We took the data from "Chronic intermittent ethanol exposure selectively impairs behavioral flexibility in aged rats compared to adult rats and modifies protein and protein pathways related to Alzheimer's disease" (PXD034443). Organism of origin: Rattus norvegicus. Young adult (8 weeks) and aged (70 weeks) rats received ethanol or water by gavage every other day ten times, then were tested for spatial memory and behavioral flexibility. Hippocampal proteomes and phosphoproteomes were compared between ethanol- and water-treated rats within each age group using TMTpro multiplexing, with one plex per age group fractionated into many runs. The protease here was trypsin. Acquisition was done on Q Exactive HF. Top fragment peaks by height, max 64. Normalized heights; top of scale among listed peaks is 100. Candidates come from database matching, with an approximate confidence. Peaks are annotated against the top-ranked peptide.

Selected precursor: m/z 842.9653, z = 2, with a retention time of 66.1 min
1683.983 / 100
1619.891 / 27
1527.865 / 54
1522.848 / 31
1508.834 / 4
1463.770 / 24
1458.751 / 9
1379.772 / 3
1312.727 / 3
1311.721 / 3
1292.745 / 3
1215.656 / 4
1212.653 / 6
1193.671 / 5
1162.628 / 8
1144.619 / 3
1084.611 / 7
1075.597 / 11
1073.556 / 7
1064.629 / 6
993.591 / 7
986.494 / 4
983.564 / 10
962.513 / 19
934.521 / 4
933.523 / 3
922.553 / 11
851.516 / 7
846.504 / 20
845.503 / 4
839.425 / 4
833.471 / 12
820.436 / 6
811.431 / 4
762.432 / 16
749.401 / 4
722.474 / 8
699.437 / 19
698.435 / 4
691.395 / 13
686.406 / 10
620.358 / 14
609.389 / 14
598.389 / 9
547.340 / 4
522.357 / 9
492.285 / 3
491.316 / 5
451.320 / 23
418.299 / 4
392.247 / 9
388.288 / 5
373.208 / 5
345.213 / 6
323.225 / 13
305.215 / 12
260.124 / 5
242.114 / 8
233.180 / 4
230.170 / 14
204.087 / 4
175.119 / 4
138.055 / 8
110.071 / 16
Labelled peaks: 451.320 y1 +K[TMTpro] | 598.389 y2 +F | 699.437 y3 +T | 846.504 y4 +F | 983.564 y5 +H | 1084.611 y6 +T | 1312.727 y8 +VE | 260.124 b3 +TTG | 373.208 b4 +I | 839.425 b8 | 986.494 b9 +F | 242.114 b3-H2O | 345.213 a4 | 811.431 a8 | 110.071 immonium H | 305.215 whole tag
Peptide call: TTGIVETHFTFK[TMTpro] (confidence 99%)
PTMs: a TMTpro tag on K12 | Formula: C72[13C]7H122N16[15N]2O22 | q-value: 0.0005 | Precursor neutral mass: 1683.916 Da